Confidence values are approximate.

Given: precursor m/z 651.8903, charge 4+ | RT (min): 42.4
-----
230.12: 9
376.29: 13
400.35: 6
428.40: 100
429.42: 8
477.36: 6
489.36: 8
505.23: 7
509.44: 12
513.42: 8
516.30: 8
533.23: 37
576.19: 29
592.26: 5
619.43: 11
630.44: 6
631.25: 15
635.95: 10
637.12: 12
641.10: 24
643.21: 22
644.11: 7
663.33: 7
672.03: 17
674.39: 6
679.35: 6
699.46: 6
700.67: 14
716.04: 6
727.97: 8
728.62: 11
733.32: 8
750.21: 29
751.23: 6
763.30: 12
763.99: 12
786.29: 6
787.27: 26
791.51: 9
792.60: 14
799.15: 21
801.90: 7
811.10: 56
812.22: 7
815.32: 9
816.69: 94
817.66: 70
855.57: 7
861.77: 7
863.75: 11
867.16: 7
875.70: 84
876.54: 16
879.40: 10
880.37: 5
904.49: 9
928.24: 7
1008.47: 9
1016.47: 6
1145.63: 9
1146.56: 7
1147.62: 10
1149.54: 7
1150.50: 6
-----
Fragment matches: {"855.57": "y5", "428.40": "y5++", "727.97": "y8++", "763.99": "y9++", "509.44": "y9+++", "799.15": "y10++", "533.23": "y10+++", "863.75": "y11++", "928.24": "y12++", "619.43": "y12+++", "505.23": "b2", "592.26": "b3", "679.35": "b4", "879.40": "b6", "1008.47": "b7", "875.70": "b12++", "733.32": "b5-NH3", "801.90": "b11-H2O++", "477.36": "a2", "576.19": "y11+++ or b9++", "750.21": "b5 or y16+++", "811.10": "b11++ or b16+++", "880.37": "b6 iso1"}
Likeliest peptide: [TMT6plex]-QFSSAEEAALK[TMT6plex]EPIIK[TMT6plex]R, 99%
Monoisotopic mass: 2603.5255 Da
Error: +2.5 ppm
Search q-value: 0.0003
Measured neutral mass: 2603.532 Da
Order not shown by the fragments: Q1-F2, L10-E12, P13-R17

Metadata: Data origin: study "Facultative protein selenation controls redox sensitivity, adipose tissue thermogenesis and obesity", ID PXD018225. Sample origin: Mus musculus. The proteins underwent trypsin digestion. Recorded with CID fragmentation (instrument: LTQ Orbitrap Velos). Fragment tolerance: 0.5 m/z.